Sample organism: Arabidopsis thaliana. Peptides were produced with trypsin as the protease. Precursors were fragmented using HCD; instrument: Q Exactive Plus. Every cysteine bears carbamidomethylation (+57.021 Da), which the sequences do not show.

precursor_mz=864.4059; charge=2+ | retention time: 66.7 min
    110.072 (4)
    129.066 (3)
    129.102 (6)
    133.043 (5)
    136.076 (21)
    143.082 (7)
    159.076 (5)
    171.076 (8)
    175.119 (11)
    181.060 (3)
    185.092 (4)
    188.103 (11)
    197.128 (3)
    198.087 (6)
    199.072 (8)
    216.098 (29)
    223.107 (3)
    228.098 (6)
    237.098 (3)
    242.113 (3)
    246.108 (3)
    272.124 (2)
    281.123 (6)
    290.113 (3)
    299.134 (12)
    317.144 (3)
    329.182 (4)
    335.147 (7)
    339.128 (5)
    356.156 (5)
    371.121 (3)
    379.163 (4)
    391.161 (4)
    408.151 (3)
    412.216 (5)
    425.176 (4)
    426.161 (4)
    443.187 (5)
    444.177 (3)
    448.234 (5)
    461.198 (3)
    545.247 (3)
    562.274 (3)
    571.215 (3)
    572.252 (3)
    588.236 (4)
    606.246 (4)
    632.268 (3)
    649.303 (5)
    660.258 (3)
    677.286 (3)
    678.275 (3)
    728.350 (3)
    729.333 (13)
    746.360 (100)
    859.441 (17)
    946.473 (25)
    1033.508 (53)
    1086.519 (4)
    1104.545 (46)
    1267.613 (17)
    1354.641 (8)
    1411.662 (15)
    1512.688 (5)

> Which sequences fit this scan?
* NTTGSYASSLPSNLCR (prob. 0.99)

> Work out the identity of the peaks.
[(746.360, "y6"), (1033.508, "y9"), (1104.545, "y10"), (216.098, "b2"), (946.473, "y8"), (136.076, "immonium Y"), (1267.613, "y11"), (859.441, "y7"), (1411.662, "y13"), (729.333, "y6-NH3"), (299.134, "b3-H2O"), (188.103, "a2"), (175.119, "y1"), (199.072, "b2-NH3"), (1354.641, "y12"), (335.147, "y2"), (198.087, "b2-H2O"), (228.098, "int(TGS-H2O)"), (1512.688, "y14"), (649.303, "y5"), (356.156, "b4-H2O"), (159.076, "int(TG)"), (412.216, "int(LPSN)"), (443.187, "b5-H2O"), (133.043, "immonium C(cam)"), (448.234, "y3"), (185.092, "int(PS)"), (1086.519, "y10-H2O"), (606.246, "b6-H2O"), (379.163, "int(GSYA)"), (246.108, "int(TGS)"), (677.286, "b7-H2O"), (728.350, "y6-H2O"), (444.177, "b5-NH3"), (461.198, "b5"), (678.275, "b7-NH3"), (545.247, "y4-NH3"), (562.274, "y4"), (572.252, "int(PSNLC)"), (317.144, "b3")]

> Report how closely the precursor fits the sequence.
Since the calculated m/z is 864.4045, the error works out to +1.6 ppm.

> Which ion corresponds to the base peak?
Assignment for m/z 746.360: y6, i.e. the last 6 residues (PSNLCR), charge 1+.

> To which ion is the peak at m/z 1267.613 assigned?
Ion y11 is the peak at m/z 1267.613: the last 11 residues (YASSLPSNLCR), charge 1+.